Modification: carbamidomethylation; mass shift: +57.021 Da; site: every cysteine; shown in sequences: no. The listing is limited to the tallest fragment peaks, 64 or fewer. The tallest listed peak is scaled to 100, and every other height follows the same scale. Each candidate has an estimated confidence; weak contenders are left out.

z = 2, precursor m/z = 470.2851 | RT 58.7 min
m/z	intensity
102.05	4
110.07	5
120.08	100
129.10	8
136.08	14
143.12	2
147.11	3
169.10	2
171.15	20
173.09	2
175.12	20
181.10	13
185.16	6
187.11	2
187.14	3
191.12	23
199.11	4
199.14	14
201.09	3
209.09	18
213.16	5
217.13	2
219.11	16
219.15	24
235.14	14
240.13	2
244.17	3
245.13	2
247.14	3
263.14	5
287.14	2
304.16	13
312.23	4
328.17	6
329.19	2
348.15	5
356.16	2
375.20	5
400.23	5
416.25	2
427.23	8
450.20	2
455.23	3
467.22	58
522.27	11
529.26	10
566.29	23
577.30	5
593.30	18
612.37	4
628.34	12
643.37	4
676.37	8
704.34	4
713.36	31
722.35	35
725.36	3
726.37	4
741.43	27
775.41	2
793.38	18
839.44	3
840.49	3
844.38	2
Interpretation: VVLVEAGPR
Confidence: high
PTMs: none
Precursor error: +0.8 ppm
Matched intensity: 16%
Fragment annotation: 102.05 [Imm-E]; 171.15 [a2]; 175.12 [y1]; 199.14 [b2]; 312.23 [b3]; 329.19 [y3]; 400.23 [y4]; 628.34 [y6]; 741.43 [y7]; 840.49 [y8]
Likely co-fragmented peptide: FAEAFAER, 2+, precursor 470.73. Ions: 219.11 [b2]; 304.16 [y2]; 348.15 [b3]; 375.20 [y3]; 522.27 [y4]; 593.30 [y5]; 722.35 [y6]; 793.38 [y7]

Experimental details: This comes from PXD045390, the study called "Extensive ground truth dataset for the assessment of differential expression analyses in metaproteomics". The digesting enzyme was trypsin. Instrument: Orbitrap Exploris 480; fragmentation: HCD.